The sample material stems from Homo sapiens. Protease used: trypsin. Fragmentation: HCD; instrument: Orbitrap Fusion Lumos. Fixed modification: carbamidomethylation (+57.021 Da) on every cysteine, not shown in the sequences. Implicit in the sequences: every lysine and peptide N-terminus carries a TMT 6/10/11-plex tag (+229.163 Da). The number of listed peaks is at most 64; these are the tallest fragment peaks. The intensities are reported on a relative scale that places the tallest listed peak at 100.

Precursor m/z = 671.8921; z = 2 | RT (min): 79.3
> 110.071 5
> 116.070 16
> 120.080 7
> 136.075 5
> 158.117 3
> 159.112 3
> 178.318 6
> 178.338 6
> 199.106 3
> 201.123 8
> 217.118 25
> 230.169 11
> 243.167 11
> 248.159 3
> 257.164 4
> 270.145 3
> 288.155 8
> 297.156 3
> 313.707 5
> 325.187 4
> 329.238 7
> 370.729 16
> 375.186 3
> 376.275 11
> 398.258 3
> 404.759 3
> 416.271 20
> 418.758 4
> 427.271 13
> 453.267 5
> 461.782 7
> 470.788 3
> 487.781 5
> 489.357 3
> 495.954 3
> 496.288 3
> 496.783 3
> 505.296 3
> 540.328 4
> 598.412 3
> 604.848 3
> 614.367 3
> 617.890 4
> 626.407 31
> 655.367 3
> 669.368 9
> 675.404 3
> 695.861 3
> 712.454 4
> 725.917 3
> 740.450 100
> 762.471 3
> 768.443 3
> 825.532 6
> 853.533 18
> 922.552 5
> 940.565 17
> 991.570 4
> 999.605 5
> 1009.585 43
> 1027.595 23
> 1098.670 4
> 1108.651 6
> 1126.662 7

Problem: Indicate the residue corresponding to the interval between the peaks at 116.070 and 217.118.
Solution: The peaks are 101.048 apart, matching threonine (T) with residue mass 101.048.

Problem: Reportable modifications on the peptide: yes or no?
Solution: None.

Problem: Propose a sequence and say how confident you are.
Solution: VSPLNLSSVTP [99%]

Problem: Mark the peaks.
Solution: {"y1 +P": 116.07, "y2 +T": 217.12, "b1 +V": 329.24, "b2 +S": 416.27, "b4 +PL": 626.41, "b5 +N": 740.45, "b6 +L": 853.53, "b7 +S": 940.57, "b8 +S": 1027.60, "b9 +V": 1126.66, "y2-H2O": 199.11, "b2-H2O": 398.26, "b7-H2O": 922.55, "b8-H2O": 1009.59, "b9-H2O": 1108.65, "a4": 598.41, "a5": 712.45, "a8": 999.61, "a9": 1098.67, "internal LS": 201.12, "internal LSS-H2O": 270.15, "internal LSS": 288.16, "internal PLN": 325.19, "internal SSVT": 375.19, "intact tag": 230.17}

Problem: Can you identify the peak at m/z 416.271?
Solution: The ion b2 accounts for m/z 416.271: the first 2 residues (VS), charge 1+.